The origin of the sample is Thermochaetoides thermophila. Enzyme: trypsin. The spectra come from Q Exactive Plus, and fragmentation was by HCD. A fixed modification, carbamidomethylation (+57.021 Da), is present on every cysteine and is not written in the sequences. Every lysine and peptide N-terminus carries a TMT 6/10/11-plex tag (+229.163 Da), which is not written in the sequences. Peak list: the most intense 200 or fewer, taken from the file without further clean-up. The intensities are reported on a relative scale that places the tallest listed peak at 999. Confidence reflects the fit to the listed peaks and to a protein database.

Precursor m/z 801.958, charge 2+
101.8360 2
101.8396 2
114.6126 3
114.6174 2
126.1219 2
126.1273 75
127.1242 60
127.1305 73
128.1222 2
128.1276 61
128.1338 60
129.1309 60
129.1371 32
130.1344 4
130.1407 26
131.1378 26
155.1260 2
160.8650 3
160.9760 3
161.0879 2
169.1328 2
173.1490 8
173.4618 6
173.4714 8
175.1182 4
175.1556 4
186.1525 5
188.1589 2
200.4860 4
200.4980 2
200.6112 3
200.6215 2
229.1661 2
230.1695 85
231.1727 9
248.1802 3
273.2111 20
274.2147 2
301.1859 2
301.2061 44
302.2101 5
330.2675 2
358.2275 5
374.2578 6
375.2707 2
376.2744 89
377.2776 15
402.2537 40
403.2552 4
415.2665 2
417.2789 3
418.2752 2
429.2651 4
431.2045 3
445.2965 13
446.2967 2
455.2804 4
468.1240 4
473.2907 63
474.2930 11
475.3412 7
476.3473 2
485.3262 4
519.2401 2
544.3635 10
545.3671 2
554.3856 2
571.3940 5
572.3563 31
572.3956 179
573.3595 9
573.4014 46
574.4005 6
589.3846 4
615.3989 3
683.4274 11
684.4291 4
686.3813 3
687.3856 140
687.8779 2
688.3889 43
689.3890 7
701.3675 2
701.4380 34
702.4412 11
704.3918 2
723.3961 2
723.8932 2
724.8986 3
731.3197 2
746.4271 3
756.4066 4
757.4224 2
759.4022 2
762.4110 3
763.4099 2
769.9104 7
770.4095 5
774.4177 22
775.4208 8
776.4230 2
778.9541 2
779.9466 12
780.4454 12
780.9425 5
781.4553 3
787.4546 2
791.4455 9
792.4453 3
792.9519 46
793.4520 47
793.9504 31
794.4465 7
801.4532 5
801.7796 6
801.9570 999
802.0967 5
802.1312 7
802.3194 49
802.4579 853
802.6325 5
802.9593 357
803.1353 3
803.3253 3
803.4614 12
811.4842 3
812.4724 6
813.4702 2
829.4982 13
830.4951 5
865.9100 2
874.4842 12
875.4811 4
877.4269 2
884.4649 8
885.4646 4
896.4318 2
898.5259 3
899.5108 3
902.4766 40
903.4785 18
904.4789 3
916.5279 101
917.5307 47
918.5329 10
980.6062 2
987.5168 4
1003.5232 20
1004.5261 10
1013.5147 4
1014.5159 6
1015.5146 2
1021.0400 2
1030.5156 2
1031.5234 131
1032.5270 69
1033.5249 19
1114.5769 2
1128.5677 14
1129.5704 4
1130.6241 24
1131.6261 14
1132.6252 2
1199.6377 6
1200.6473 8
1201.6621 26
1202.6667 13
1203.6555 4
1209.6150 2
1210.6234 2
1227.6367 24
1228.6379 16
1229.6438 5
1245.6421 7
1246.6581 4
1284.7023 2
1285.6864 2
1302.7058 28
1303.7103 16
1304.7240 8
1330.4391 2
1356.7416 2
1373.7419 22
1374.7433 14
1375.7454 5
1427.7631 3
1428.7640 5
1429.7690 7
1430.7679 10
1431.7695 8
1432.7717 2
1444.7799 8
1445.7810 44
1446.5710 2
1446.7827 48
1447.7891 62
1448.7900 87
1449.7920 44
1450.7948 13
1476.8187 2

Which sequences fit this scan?
ATAVDSQEPVK
Posterior probability: 0.99
Other possibilities: none found

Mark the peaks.
y1 = 376.2744; y2 = 475.3412; y3 = 572.3956; y4 = 701.4380; y5 = 829.4982; y6 = 916.5279; y8 = 1130.6241; y9 = 1201.6621; y10 = 1302.7058; b1 = 301.2061; b2 = 402.2537; b3 = 473.2907; b4 = 572.3563; b5 = 687.3856; b6 = 774.4177; b7 = 902.4766; b8 = 1031.5234; b9 = 1128.5677; b10 = 1227.6367; y3-H2O = 554.3856; y4-H2O = 683.4274; y5-H2O = 811.4842; y5-NH3 = 812.4724; y10-H2O = 1284.7023; y10-NH3 = 1285.6864; b3-H2O = 455.2804; b6-H2O = 756.4066; b7-H2O = 884.4649; b8-H2O = 1013.5147; a1 = 273.2111; a2 = 374.2578; a3 = 445.2965; a4 = 544.3635; a6 = 746.4271; a7 = 874.4842; a8 = 1003.5232; a10 = 1199.6377; parent-H2O^2+ = 792.9519; parent^2+ = 801.9570; tag ion = 230.1695; reporter ion = 126.1219; reporter ion = 126.1273; reporter ion = 127.1242; reporter ion = 127.1305; reporter ion = 128.1222; reporter ion = 128.1276; reporter ion = 128.1338; reporter ion = 129.1309; reporter ion = 129.1371; reporter ion = 130.1344; reporter ion = 130.1407; reporter ion = 131.1378; tag ion iso1 = 231.1727; a1 iso1 = 274.2147; b1 iso1 = 302.2101; y1 iso1 = 377.2776; b2 iso1 = 403.2552; a3 iso1 = 446.2967; b3 iso1 = 474.2930; y2 iso1 = 476.3473; a4 iso1 = 545.3671; b4 iso1 = 573.3595; y3 iso1 = 573.4014; y3 iso2 = 574.4005; y4-H2O iso1 = 684.4291; b5 iso1 = 688.3889; b5 iso2 = 689.3890; y4 iso1 = 702.4412; b6 iso1 = 775.4208; b6 iso2 = 776.4230; parent-H2O^2+ iso1 = 793.4520; parent-H2O^2+ iso2 = 793.9504; parent-H2O^2+ iso3 = 794.4465; y5-NH3 iso1 = 813.4702; y5 iso1 = 830.4951; a7 iso1 = 875.4811; b7-H2O iso1 = 885.4646; b7 iso1 = 903.4785; b7 iso2 = 904.4789; y6 iso1 = 917.5307; y6 iso2 = 918.5329; a8 iso1 = 1004.5261; b8 iso1 = 1032.5270; b8 iso2 = 1033.5249; b9 iso1 = 1129.5704; y8 iso1 = 1131.6261; y8 iso2 = 1132.6252; a10 iso1 = 1200.6473; y9 iso1 = 1202.6667; b10 iso1 = 1228.6379; b10 iso2 = 1229.6438; y10 iso1 = 1303.7103; y10 iso2 = 1304.7240